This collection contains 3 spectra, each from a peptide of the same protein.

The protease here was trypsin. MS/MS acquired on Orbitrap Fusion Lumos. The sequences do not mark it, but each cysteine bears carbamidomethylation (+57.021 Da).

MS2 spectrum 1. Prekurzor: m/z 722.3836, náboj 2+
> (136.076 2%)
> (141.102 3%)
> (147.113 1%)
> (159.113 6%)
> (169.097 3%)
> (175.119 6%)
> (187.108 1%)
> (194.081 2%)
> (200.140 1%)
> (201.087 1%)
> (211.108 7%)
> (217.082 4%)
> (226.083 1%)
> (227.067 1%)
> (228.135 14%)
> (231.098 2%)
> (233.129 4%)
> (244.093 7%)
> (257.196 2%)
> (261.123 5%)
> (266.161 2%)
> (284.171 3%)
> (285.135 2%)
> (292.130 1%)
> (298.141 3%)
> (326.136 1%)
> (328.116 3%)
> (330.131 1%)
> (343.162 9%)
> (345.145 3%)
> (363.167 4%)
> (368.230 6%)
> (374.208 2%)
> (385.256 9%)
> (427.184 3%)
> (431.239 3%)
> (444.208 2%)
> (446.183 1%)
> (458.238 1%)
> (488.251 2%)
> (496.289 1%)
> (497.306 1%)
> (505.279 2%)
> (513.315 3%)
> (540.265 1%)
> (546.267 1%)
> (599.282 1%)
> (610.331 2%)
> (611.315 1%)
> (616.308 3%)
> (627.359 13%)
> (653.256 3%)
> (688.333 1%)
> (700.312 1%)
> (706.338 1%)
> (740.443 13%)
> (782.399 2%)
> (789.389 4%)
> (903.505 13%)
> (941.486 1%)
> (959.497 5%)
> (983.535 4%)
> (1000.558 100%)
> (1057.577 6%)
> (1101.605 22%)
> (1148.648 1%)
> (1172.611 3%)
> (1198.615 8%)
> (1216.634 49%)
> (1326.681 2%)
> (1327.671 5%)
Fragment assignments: 175.119 y1 +R, 385.256 y3 +PL, 513.315 y4 +Q, 627.359 y5 +N, 740.443 y6 +I, 903.505 y7 +Y, 1000.558 y8 +P, 1101.605 y9 +T, 1216.634 y10 +D, 228.135 b2 +VQ, 343.162 b3 +D, 444.208 b4 +T, 368.230 y3-NH3, 496.289 y4-NH3, 610.331 y5-NH3, 983.535 y8-NH3, 1198.615 y10-H2O, 1326.681 y11-H2O, 1327.671 y11-NH3, 211.108 b2-NH3, 326.136 b3-NH3, 427.184 b4-NH3, 200.140 a2, 217.082 int DT, 233.129 int PY-CO, 244.093 int QD, 261.123 int PY, 374.208 int PYI, 488.251 int PYIN, 616.308 int PYINQ, 136.076 immonium Y
Proposed peptide: VQDTPYINQPLR
How sure: 99%

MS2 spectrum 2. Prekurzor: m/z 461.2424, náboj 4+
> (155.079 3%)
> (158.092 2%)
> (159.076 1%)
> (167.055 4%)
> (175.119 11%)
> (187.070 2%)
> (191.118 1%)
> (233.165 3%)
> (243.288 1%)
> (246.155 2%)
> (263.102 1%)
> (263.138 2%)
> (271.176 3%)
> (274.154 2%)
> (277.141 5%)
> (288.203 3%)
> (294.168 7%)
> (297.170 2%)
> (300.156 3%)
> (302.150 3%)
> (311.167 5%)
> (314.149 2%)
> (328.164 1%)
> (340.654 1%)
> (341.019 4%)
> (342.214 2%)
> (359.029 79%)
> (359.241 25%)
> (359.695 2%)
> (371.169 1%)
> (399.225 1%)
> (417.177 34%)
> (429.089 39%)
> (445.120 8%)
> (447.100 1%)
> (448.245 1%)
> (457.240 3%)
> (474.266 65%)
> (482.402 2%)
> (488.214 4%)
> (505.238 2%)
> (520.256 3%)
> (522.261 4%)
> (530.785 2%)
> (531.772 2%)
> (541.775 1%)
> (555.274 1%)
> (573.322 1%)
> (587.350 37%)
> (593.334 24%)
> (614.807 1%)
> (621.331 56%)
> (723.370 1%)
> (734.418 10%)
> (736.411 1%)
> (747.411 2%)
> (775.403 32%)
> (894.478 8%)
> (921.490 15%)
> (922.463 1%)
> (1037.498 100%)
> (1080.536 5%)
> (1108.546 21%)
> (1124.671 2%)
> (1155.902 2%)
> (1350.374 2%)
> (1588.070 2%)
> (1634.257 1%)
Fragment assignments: 175.119 y1 +R, 288.203 y2 +L, 359.241 y3 +A, 474.266 y4 +D, 587.350 y5 +I, 734.418 y6 +F, 294.168 b2 +HR, 522.261 b4 +PM, 621.331 b5 +V, 311.167 b5^2, 359.695 b6^2 +P, 775.403 b7 +G, 922.463 b8 +F, 1037.498 b9 +D, 1108.546 b10 +A, 158.092 y1-NH3, 271.176 y2-NH3, 342.214 y3-NH3, 457.240 y4-NH3, 277.141 b2-NH3, 505.238 b4-NH3, 593.334 a5, 747.411 a7, 894.478 a8, 1080.536 a10, 159.076 int DA-CO, 187.070 int DA, 263.102 int FD, 300.156 int IDA, 302.150 int PGF, 417.177 int PGFD, 488.214 int PGFDA
Proposed peptide: HRPMVPGFDAFIDALR
How sure: 99%

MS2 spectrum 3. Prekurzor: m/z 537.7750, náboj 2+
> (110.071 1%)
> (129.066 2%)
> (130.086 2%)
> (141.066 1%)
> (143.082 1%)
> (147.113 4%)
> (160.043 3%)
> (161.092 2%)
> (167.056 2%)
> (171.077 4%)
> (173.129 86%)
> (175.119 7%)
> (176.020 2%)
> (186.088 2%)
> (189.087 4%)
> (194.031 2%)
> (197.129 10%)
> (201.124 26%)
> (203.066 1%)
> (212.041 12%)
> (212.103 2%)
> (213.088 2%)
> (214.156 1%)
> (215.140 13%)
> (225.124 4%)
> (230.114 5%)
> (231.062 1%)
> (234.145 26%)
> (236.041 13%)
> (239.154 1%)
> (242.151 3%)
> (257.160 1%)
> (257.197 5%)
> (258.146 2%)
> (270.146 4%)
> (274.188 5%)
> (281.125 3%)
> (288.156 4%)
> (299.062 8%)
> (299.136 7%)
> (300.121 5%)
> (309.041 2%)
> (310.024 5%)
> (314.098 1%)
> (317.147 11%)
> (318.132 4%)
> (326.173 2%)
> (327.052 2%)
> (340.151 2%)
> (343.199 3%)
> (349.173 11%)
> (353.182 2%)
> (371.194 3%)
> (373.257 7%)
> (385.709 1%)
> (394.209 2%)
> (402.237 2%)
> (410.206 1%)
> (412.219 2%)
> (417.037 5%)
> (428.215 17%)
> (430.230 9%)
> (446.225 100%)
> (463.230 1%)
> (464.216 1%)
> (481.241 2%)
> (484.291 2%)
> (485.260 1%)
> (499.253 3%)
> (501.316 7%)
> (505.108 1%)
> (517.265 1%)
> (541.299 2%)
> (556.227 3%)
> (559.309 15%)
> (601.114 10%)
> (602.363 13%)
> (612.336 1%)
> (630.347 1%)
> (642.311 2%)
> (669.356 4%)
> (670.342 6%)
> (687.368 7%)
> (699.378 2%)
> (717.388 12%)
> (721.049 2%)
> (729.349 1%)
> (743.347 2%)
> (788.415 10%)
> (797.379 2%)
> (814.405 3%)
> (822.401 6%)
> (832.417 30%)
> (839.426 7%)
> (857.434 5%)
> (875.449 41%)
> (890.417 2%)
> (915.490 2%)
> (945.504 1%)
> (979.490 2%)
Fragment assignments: 175.119 y1 +R, 274.188 y2 +V, 373.257 y3 +V, 501.316 y4 +Q, 602.363 y5 +T, 717.388 y6 +D, 832.417 y7 +D, 945.504 y8 +L, 257.160 y2-NH3, 484.291 y4-NH3, 699.378 y6-H2O, 814.405 y7-H2O, 225.124 b2-H2O, 340.151 b3-H2O, 556.227 b5-H2O, 215.140 a2
Proposed peptide: ELDDTQVVR
How sure: 99%

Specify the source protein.
Ciliary microtubule inner protein 2A-C-like domain-containing protein (g.27470, A0A1B6GGD5, Cuerna arida).

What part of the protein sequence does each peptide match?
ELDDTQVVR (245-253), VQDTPYINQPLR (262-273), HRPMVPGFDAFIDALR (274-289).

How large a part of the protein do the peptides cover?
A total of 37 of 440 residues (8%).